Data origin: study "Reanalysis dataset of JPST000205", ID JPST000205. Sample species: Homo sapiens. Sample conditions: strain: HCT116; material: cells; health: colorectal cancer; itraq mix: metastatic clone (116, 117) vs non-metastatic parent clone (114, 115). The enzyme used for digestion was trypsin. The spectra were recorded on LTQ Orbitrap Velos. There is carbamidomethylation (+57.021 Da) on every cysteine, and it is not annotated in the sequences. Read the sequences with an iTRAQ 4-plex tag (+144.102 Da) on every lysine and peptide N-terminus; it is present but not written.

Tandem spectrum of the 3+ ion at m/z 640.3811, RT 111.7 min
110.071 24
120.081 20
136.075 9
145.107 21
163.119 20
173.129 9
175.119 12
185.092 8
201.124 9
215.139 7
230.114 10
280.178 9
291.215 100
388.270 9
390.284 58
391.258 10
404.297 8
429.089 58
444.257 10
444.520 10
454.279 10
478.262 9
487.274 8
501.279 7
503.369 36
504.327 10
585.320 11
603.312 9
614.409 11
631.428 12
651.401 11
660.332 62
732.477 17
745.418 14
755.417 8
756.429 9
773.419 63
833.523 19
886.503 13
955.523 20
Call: IESEGLLSLTTQLVK
Confidence in the match: 0.99
Modifications: only the fixed ones
Chemical formula: C80[13C]6H151N19[15N]2O27
Precursor mass error: -0.8 ppm
Matched intensity: 59%
Bond coverage: 10 of 14
Organism: Homo sapiens
Order not shown by the fragments: I1-E4, S8-L9
Fragment ions: internal LS-28 at 173.129; internal LS at 201.124; internal LT at 215.139; internal TQ at 230.114; y1 at 291.215; y2 at 390.284; y3 at 503.369; b4 at 603.312; y4 at 631.428; b5 at 660.332; y5 at 732.477; a6 at 745.418; b6 at 773.419; y6 at 833.523; b7 at 886.503; b8-18 at 955.523